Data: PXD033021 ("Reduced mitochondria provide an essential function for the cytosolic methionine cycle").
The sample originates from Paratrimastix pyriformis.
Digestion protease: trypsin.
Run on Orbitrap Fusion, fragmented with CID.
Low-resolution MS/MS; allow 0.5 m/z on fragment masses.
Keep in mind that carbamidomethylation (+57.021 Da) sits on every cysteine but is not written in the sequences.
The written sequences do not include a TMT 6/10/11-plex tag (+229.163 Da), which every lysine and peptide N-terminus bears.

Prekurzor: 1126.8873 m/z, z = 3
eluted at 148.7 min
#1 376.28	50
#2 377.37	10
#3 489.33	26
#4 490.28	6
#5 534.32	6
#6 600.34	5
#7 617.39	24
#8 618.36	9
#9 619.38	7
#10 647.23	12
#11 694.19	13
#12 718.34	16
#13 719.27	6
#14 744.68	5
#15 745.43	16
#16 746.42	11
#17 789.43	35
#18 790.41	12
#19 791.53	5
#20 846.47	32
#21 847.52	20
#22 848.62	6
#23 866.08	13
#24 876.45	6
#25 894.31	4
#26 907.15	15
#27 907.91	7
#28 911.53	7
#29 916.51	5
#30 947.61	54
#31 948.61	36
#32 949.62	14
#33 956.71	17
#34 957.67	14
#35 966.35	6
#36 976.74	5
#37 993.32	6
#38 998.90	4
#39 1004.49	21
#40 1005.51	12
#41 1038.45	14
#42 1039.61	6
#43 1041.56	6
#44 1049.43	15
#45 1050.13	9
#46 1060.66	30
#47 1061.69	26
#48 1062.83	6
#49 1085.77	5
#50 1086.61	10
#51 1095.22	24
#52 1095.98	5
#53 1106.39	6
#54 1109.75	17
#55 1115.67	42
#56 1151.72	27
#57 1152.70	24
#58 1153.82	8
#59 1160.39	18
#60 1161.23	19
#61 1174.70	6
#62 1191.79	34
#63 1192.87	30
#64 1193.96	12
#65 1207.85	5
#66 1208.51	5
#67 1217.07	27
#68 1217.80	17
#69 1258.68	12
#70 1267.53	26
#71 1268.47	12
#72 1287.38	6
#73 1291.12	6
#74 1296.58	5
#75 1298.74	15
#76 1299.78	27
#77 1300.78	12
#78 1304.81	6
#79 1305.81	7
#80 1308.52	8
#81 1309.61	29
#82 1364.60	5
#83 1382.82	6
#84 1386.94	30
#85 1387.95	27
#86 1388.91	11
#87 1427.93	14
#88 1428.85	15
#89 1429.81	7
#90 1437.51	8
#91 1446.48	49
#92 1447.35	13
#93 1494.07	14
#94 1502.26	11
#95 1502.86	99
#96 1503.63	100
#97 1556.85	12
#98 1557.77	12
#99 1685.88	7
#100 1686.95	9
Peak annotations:
- 376.28: y1 +K
- 489.33: y2 +L
- 617.39: y3 +Q
- 745.43: y4 +Q
- 846.47: y5 +T
- 947.61: y6 +T
- 1060.66: y7 +L
- 1191.79: y8 +M
- 1304.81: y9 +I
- 976.74: y14(2+)
- 1503.63: y23(2+)
- 534.32: b3 +SGC
- 647.23: b4 +L
- 718.34: b5 +A
- 789.43: b6 +A
- 876.45: b7 +S
- 1004.49: b8 +Q
- 1298.74: b10 +FF
- 1556.85: b12 +EE
- 1685.88: b13 +E
- 1267.53: b20(2+)
- 1502.26: b24(2+)
- 600.34: y3-NH3
- 1174.70: y8-NH3
- 377.37: y1 M+1
- 490.28: y2 M+1
- 618.36: y3 M+1
- 719.27: b5 M+1
- 790.41: b6 M+1
- 948.61: y6 M+1
- 1005.51: b8 M+1
- 1192.87: y8 M+1
- 1557.77: b12 M+1
Potential peptides:
1. SGCLAASQFFEEENDCIMLTTQQLK, confident, 99%
Formula: C139[13C]8H234N34[15N]2O48S3
Precursor mass error: +1.6 ppm
Cleavages seen: 20 of 24
Protein match: AP-3 complex subunit delta (PAPYR_1973, A0ABQ9YMM5)
Protein positions: 119-143
Protein's organism: Paratrimastix pyriformis
Precursor neutral mass: 3377.640 Da